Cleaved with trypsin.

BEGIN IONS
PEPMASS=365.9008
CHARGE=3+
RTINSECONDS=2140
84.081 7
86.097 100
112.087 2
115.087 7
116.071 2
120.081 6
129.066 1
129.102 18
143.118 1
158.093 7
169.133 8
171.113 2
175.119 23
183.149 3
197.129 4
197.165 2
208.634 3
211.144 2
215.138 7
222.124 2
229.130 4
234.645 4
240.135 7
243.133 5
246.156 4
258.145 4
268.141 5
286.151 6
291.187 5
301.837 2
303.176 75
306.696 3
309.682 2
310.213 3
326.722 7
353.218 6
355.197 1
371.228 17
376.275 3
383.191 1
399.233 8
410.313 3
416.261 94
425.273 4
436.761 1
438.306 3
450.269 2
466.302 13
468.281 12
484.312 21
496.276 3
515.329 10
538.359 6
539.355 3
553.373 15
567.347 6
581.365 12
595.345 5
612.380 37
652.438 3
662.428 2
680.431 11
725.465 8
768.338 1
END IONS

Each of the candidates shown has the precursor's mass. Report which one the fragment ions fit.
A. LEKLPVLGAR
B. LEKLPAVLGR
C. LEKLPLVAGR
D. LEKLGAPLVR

It is A, LEKLPVLGAR. b and y ions matched: 15 for A, 10 for B, 11 for C and 7 for D.

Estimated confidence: 99%
Fragment ions: {"imm(K-NH3)": 84.081, "imm(L/I)": 86.097, "imm(R-NH3)": 112.087, "int(GA)": 129.066, "int(LG-CO)": 143.118, "y1-NH3": 158.093, "int(PV-CO)": 169.133, "int(LG)": 171.113, "y1": 175.119, "int(LP-CO)": 183.149, "int(PV)": 197.129, "y4++": 208.634, "int(LP)": 211.144, "a2": 215.138, "y2-NH3": 229.130, "int(EK-H2O)": 240.135, "b2": 243.133, "y2": 246.156, "int(EK)": 258.145, "y3-NH3": 286.151, "b5++": 291.187, "y3": 303.176, "y6++": 306.696, "int(LPV)": 310.213, "b3-H2O": 353.218, "b3": 371.228, "y4-NH3": 399.233, "y4": 416.261, "int(KLPV)": 438.306, "b4-H2O": 466.302, "int(EKLP)": 468.281, "b4": 484.312, "y5": 515.329, "a5": 553.373, "b5": 581.365, "y6": 612.380, "a6": 652.438, "b6-H2O": 662.428, "b6": 680.431, "y7": 725.465}